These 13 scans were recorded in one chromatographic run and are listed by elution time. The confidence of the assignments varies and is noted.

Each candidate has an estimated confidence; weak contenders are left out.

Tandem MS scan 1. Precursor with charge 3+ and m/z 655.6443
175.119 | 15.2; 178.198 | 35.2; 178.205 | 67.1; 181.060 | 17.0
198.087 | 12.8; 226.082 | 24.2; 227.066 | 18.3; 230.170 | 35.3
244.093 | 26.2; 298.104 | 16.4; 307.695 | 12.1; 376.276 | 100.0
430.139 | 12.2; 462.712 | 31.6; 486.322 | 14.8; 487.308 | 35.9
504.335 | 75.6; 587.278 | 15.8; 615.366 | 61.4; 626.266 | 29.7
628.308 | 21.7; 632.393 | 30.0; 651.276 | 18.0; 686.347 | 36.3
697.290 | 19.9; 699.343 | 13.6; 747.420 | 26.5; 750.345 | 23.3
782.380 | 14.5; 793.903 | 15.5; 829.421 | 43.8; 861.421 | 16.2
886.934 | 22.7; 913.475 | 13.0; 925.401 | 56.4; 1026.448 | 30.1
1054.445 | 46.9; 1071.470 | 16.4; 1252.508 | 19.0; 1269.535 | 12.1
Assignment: QDAQDRLDEM[+15.9949]DQQK[+229.1629] 0.90
Intensity explained: 61%; Organism: Mus musculus
Peak assignments:
b2-H2O	226.082
b2-NH3	227.066
cleaved tag	230.170
b2	244.093
b3-NH3	298.104
y1	376.276
b8-H2O++	462.712
y2-H2O	486.322
y2-NH3	487.308
y2	504.335
y3-NH3	615.366
y3	632.393
b6-NH3	697.290
y4	747.420
y12-CH4SO++	829.421
y12++	861.421
b8-NH3	925.401
b9-NH3	1054.445
b9	1071.470
b11-CH4SO	1269.535

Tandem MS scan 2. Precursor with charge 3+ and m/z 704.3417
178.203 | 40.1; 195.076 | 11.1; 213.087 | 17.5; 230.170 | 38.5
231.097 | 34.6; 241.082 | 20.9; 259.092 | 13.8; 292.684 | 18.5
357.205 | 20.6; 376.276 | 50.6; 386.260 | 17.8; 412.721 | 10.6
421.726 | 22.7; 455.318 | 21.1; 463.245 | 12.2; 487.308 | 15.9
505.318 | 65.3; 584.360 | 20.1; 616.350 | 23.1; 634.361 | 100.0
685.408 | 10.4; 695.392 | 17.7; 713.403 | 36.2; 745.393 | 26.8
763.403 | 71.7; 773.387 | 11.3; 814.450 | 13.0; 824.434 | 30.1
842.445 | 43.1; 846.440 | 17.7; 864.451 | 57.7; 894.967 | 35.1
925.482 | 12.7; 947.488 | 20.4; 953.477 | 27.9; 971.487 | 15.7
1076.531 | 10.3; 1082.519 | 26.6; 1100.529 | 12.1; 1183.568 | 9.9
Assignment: EEPK[+229.1629]EEEM[+15.9949]TEEEK[+229.1629] 0.99
Intensity explained: 84%; Organism: Mus musculus
Peak assignments:
cleaved tag	230.170
a2	231.097
b2-H2O	241.082
b2	259.092
b4++	357.205
y1	376.276
b5-H2O++	412.721
b5++	421.726
internal PK[+229.1629]	455.318
y2-H2O	487.308
y2	505.318
internal EPK[+229.1629]	584.360
y3-H2O	616.350
y3	634.361
a4	685.408
b4-H2O	695.392
b4	713.403
y4-H2O	745.393
y4	763.403
a5	814.450
b5-H2O	824.434
b5	842.445
y5-H2O	846.440
y5	864.451
y6-CH4SO	947.488
b6-H2O	953.477
b6	971.487
y7-CH4SO	1076.531
b7-H2O	1082.519
b7	1100.529
b8-CH4SO	1183.568

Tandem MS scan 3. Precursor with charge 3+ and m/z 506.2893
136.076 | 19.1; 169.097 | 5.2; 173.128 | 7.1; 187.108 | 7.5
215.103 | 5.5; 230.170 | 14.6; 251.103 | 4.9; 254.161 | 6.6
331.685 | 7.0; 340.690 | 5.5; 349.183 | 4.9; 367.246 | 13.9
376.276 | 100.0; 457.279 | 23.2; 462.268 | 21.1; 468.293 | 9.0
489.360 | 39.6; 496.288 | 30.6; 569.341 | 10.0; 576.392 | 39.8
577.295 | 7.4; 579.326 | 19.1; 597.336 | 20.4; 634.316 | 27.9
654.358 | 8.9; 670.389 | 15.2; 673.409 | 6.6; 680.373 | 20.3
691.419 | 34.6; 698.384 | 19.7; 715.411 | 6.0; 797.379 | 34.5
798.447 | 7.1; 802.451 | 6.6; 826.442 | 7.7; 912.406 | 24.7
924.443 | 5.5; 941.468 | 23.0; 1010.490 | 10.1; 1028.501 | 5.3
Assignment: RPLETTQDSLK[+229.1629] 0.99
Intensity explained: 69%; Organism: Mus musculus
Peak assignments:
cleaved tag	230.170
b2	254.161
b6-H2O++	340.690
b3	367.246
y1	376.276
a4	468.293
y2	489.360
b4	496.288
a5	569.341
y3	576.392
b5-H2O	579.326
b5	597.336
a6	670.389
y4-H2O	673.409
b6-H2O	680.373
y4	691.419
b6	698.384
a7	798.447
y5-NH3	802.451
b7	826.442
b8-NH3	924.443
b8	941.468
b9-H2O	1010.490
b9	1028.501

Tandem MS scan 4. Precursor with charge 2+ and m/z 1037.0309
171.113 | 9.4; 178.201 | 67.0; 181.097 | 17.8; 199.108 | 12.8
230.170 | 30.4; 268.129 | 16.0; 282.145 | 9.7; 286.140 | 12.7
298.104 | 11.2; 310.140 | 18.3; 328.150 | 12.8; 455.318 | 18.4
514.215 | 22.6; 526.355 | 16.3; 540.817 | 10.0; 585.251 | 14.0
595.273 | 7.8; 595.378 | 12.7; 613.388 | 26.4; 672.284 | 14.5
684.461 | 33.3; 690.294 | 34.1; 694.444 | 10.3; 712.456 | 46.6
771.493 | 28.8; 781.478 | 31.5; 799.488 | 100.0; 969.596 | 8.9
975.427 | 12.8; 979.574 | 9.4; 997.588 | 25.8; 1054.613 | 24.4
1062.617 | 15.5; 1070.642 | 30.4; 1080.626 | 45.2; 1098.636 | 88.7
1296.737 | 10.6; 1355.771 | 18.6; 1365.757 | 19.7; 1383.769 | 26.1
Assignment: K[+229.1629]PASVSPTTPTSPTEGEAS 0.99
Intensity explained: 86%; Organism: Mus musculus
Peak assignments:
internal PT-CO	171.113
internal PT-H2O	181.097
internal PT	199.108
cleaved tag	230.170
internal SPT-H2O	268.129
internal SPT	286.140
internal PTE-H2O	310.140
internal PTE	328.150
b2	455.318
internal PTEGE	514.215
b3	526.355
b9-H2O++	540.817
internal PTEGEA	585.251
b4-H2O	595.378
b4	613.388
y7-H2O	672.284
a5	684.461
y7	690.294
b5-H2O	694.444
b5	712.456
a6	771.493
b6-H2O	781.478
b6	799.488
a8	969.596
y10	975.427
b8-H2O	979.574
b8	997.588
a9	1070.642
b9-H2O	1080.626
b9	1098.636
b11	1296.737
a12	1355.771
b12-H2O	1365.757
b12	1383.769

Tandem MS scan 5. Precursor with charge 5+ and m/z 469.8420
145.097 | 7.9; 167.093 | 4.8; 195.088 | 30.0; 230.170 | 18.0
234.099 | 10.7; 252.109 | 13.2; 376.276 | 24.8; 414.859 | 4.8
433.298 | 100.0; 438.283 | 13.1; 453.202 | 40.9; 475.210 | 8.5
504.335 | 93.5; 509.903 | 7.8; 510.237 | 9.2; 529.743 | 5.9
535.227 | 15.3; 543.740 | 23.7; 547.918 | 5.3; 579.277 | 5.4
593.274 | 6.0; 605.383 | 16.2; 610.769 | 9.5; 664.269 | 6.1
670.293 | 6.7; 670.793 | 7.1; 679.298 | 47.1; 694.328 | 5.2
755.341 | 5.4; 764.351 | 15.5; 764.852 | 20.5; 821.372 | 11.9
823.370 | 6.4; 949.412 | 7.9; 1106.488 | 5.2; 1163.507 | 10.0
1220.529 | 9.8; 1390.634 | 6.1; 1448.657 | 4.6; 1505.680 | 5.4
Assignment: HGGPADEERHVGDLGNVTAGK[+229.1629] 0.99
Intensity explained: 86%; Organism: Mus musculus
Peak assignments:
a2	167.093
b2	195.088
cleaved tag	230.170
b3-H2O	234.099
b3	252.109
y1	376.276
b12+++	414.859
y2	433.298
b13+++	453.202
b9++	475.210
y3	504.335
b15+++	509.903
b15+++ isotope	510.237
b6	535.227
b10++	543.740
b16+++	547.918
b11++	593.274
y4	605.383
b7	664.269
b13-H2O++	670.293
b13-H2O++ isotope	670.793
b13++	679.298
b15-H2O++	755.341
b15++	764.351
b15++ isotope	764.852
b16++	821.372
b9	949.412

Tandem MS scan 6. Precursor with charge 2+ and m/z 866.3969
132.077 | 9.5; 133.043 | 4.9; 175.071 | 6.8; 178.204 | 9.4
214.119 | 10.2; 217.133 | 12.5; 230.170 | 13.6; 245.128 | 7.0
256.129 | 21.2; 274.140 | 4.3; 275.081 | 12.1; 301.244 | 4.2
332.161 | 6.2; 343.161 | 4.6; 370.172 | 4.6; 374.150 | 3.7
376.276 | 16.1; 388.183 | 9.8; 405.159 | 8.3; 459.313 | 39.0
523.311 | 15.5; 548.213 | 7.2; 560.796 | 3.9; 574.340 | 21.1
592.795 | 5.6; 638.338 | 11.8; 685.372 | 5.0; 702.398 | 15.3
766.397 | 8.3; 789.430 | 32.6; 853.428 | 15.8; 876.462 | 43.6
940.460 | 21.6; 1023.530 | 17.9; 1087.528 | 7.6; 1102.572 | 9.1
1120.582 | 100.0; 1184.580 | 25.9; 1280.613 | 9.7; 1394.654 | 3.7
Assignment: SSVNC[+57.0215]PFSSQDM[+15.9949]K[+229.1629] 0.99
Intensity explained: 86%; Organism: Mus musculus
Peak assignments:
Imm-C(cam)	133.043
b2	175.071
cleaved tag	230.170
b3-H2O	256.129
b3	274.140
internal PFS	332.161
b4-H2O	370.172
internal VNC[+57.0215]	374.150
y1	376.276
b4	388.183
internal C[+57.0215]PF	405.159
y2-CH4SO	459.313
y2	523.311
b5	548.213
y8-CH4SO++	560.796
y3-CH4SO	574.340
y8++	592.795
y3	638.338
y4-CH4SO	702.398
y4	766.397
y5-CH4SO	789.430
y5	853.428
y6-CH4SO	876.462
y6	940.460
y7-CH4SO	1023.530
y7	1087.528
y8-CH4SO	1120.582
y8	1184.580
y9-CH4SO	1280.613
y10-CH4SO	1394.654

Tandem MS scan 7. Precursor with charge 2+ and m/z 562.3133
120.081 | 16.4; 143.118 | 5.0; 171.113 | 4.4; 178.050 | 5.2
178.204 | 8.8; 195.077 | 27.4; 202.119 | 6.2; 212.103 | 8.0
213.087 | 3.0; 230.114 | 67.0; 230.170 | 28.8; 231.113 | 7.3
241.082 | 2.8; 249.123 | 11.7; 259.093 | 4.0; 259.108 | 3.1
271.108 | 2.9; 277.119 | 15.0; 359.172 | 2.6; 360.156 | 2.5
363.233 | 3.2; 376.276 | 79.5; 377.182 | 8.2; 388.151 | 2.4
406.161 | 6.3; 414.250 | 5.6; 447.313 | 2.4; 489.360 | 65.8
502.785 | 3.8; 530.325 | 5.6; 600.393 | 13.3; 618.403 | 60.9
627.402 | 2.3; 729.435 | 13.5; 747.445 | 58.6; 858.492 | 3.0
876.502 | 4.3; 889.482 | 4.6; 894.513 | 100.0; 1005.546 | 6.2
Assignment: TQFEELK[+229.1629] 0.99
Intensity explained: 87%; Organism: Mus musculus
Peak assignments:
Imm-F	120.081
a2	202.119
b2-H2O	212.103
b2-NH3	213.087
b2	230.114
cleaved tag	230.170
internal EE-H2O	241.082
internal FE-CO	249.123
internal EE	259.093
internal FE-H2O	259.108
internal FE	277.119
b3-H2O	359.172
b3-NH3	360.156
y1	376.276
b3	377.182
internal FEE-H2O	388.151
internal FEE	406.161
y2	489.360
y6-H2O++	502.785
y3-H2O	600.393
y3	618.403
y4-H2O	729.435
y4	747.445
y5-H2O	876.502
y5	894.513
y6-NH3	1005.546

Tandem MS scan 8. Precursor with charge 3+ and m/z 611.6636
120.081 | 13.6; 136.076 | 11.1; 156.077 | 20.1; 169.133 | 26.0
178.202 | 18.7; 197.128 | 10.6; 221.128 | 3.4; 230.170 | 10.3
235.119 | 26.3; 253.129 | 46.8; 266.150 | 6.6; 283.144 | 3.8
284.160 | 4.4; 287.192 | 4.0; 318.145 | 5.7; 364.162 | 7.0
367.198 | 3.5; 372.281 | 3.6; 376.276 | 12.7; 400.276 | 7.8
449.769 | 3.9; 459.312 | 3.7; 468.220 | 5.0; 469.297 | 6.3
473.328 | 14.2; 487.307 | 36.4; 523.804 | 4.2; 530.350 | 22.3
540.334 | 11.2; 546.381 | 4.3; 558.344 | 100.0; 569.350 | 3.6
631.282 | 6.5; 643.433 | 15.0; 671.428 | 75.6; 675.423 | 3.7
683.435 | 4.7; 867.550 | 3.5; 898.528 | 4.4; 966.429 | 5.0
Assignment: [+229.1629]-GLSAIPVSTFYSQPH 0.99
Intensity explained: 84%; Organism: Mus musculus
Peak assignments:
Imm-F	120.081
Imm-Y	136.076
y1	156.077
internal PV-CO	169.133
internal PV	197.128
cleaved tag	230.170
y2-H2O	235.119
y2	253.129
internal PVS-H2O	266.150
internal PVS	284.160
b1	287.192
y3-NH3	364.162
a2	372.281
b2	400.276
a3	459.312
y4	468.220
b3-H2O	469.297
b3	487.307
a4	530.350
b4-H2O	540.334
b4	558.344
y5	631.282
a5	643.433
b5	671.428
b7	867.550
y8	966.429

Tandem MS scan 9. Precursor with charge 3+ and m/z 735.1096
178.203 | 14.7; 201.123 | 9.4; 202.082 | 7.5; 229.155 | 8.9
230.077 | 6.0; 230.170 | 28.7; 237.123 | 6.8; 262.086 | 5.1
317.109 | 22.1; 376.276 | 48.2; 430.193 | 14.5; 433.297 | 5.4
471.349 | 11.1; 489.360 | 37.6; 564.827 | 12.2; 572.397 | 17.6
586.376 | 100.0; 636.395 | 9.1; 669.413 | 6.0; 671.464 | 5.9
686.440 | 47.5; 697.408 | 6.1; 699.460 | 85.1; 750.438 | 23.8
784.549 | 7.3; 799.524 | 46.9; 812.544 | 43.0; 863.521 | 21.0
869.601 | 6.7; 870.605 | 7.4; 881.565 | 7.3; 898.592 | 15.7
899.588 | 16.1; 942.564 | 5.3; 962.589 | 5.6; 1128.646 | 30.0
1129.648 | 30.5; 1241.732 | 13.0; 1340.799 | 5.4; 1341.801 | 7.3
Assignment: K[+229.1629]LDILSNDLVINM[+15.9949]LK[+229.1629] 0.98
Intensity explained: 92%
Peak assignments:
internal LS	201.123
internal SN	202.082
internal ND	230.077
cleaved tag	230.170
internal NM[+15.9949]	262.086
internal SND	317.109
y1	376.276
internal LSND	430.193
b2	471.349
y2	489.360
b8++	564.827
y3-CH4SO	572.397
b3	586.376
y3	636.395
a4	671.464
y4-CH4SO	686.440
b4	699.460
y4	750.438
a5	784.549
y5-CH4SO	799.524
b5	812.544
y5	863.521
b6-H2O	881.565
y6-CH4SO	898.592
y6-CH4SO isotope	899.588
y6	962.589
b8	1128.646
b8 isotope	1129.648
b9	1241.732
b10	1340.799
b10 isotope	1341.801

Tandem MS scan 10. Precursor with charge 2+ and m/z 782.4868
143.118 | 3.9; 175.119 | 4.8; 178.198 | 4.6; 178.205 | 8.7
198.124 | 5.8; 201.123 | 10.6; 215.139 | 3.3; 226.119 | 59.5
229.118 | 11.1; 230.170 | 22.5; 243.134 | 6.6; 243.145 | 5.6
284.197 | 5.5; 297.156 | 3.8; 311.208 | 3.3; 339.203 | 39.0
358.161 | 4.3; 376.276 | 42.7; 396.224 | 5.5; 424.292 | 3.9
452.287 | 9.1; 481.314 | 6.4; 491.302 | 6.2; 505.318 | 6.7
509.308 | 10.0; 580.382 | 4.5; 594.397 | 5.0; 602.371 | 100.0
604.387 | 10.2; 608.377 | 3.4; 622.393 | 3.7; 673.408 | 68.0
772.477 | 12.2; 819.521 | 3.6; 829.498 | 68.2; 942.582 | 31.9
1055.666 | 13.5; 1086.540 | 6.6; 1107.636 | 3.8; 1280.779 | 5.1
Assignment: GLLPQLLGVAPEK[+229.1629] 0.80; GLIPQLIGVAPEK[+229.1629] 0.15
I/L variants: identical fragment masses.
Peak assignments, taking the likeliest candidate:
a2	143.118
internal PQ-CO	198.124
internal PQ	226.119
cleaved tag	230.170
b3	284.197
internal LPQ	339.203
y1	376.276
internal LLPQ	452.287
a5	481.314
b5-H2O	491.302
y2	505.318
b5	509.308
a6	594.397
y3	602.371
b6-H2O	604.387
internal PQLLGV	608.377
b6	622.393
y4	673.408
y5	772.477
y6	829.498
y7	942.582
y8	1055.666
y10	1280.779

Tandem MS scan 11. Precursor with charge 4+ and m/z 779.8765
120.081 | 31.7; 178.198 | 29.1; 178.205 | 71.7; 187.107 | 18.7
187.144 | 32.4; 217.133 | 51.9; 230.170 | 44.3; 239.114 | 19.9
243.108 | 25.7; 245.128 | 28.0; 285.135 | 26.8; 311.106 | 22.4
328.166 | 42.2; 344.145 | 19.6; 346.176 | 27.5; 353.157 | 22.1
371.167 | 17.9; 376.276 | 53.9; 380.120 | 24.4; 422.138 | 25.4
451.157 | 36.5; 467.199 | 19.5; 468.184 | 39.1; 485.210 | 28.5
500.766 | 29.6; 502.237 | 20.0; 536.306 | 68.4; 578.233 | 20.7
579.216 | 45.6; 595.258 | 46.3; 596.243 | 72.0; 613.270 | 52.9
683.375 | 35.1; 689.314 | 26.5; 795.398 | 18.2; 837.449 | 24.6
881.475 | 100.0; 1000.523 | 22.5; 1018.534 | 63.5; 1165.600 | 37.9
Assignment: QAGNNQPFTLDDVQYM[+15.9949]IFHTPFC[+57.0215]K[+229.1629] 0.85
Intensity explained: 75%; Organism: Mus musculus
Peak assignments:
Imm-F	120.081
internal PF-CO	217.133
cleaved tag	230.170
b3-H2O	239.114
internal NQ	243.108
internal PF	245.128
internal FH	285.135
internal YM[+15.9949]	311.106
internal PFT-H2O	328.166
internal LDD	344.145
internal PFT	346.176
b4-H2O	353.157
b4	371.167
y1	376.276
b5-H2O	467.199
b5-NH3	468.184
b5	485.210
y6-H2O++	500.766
y2	536.306
b6-H2O	595.258
b6-NH3	596.243
b6	613.270
y3	683.375
internal PFTLDD	689.314
y5	881.475
y6-H2O	1000.523
y6	1018.534
y7	1165.600

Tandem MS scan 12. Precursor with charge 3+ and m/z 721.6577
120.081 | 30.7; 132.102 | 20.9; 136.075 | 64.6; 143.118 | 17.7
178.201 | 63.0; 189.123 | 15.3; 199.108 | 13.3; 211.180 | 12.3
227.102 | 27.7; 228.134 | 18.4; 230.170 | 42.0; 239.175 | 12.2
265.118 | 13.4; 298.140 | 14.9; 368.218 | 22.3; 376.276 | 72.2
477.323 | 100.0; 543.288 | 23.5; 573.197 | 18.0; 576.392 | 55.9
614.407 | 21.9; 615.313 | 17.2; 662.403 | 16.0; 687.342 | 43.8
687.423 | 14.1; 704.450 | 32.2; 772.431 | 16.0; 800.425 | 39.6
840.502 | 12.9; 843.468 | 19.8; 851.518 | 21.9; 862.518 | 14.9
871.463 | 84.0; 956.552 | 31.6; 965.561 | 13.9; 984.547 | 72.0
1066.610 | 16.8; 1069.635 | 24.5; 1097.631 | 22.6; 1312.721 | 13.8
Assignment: EYLNLYLQDSPEAC[+57.0215]DYGL 0.60
Peak assignments:
y1	132.102
Imm-Y	136.075
y2	189.123
a2	265.118
b5-H2O	615.313

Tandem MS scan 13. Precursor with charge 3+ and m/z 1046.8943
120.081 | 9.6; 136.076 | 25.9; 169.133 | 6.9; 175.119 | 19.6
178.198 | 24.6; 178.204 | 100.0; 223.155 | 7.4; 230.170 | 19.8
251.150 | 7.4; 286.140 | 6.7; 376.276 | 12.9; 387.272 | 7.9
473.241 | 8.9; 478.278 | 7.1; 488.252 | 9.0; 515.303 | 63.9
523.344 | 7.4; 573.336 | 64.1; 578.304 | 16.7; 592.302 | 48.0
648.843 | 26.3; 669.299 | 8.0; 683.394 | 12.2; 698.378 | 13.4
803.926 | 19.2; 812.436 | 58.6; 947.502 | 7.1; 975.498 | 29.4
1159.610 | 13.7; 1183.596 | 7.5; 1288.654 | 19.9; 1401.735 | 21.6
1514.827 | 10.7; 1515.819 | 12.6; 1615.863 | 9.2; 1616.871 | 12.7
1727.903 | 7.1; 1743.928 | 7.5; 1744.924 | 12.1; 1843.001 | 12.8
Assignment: [+229.1629]-LGDPAEYAHLVQTIIENPFLN[+0.9840]GEVIR 0.98
Intensity explained: 77%; Organism: Mus musculus
Peak assignments:
Imm-F	120.081
Imm-Y	136.076
y1	175.119
internal HL-CO	223.155
cleaved tag	230.170
internal HL	251.150
internal LN[+0.9840]G	286.140
y3	387.272
internal PFLN[+0.9840]	473.241
internal HLVQ	478.278
b3	515.303
y5	573.336
b9++	592.302
b10++	648.843
internal PAEYAH	669.299
b5	683.394
b11++	698.378
b13-H2O++	803.926
b6	812.436
a7	947.502
b7	975.498
y10	1159.610
b9	1183.596
y11	1288.654
y12	1401.735
y13	1514.827
y13 isotope	1515.819
y14	1615.863
y14 isotope	1616.871
y15	1743.928
y15 isotope	1744.924
y16	1843.001

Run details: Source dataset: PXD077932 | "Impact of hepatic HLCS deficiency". Material from Mus musculus was analysed. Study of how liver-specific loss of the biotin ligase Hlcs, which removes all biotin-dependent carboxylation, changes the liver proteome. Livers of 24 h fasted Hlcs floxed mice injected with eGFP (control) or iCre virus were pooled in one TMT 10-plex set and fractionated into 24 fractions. Sample details: run type: fraction series; material: liver; genotype: Hlcs floxed; time: 24 h fasted; tmt mix: eGFP-injected control and iCre-injected Hlcs liver knockout; fraction: 10. The proteins underwent trypsin digestion. The spectra come from Orbitrap Fusion Lumos, and fragmentation was by HCD.